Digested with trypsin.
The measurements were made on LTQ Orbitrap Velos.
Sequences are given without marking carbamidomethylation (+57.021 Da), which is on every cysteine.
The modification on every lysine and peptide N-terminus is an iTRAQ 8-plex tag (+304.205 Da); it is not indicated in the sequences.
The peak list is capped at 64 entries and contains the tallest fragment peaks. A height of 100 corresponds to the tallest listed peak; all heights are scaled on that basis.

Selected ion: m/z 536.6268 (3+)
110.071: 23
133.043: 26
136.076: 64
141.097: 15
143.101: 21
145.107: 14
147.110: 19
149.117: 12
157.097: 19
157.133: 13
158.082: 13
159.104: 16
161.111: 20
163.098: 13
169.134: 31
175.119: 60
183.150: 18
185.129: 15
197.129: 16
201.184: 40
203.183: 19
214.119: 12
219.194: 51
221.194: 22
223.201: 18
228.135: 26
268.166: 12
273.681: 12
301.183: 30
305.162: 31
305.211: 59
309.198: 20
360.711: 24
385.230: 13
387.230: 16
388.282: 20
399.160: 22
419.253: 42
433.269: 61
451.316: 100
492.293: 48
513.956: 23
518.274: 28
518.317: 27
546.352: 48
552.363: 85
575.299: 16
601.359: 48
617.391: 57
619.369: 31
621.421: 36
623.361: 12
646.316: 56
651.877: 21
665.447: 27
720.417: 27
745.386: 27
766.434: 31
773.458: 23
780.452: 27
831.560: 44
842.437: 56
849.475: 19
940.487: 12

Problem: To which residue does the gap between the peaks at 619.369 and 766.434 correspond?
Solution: The gap is 147.065, which matches phenylalanine (F), residue mass 147.068.

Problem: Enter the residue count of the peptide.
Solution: Residue count: 12.

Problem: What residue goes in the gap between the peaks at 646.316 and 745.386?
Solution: The observed gap, 99.070, agrees with the residue mass of valine (V), 99.068.

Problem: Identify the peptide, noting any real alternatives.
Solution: {"NVTFPVASTPDR": 0.99}

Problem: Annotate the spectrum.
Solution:
175.119 → y1
305.211 → cleaved tag
419.253 → b1
518.317 → b2
601.359 → b3-H2O
619.369 → b3
646.316 → y6
745.386 → y7
766.434 → b4
842.437 → y8

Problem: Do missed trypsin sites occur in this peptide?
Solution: The peptide contains none.

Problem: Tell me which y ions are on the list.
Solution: y1, y6, y7 and y8.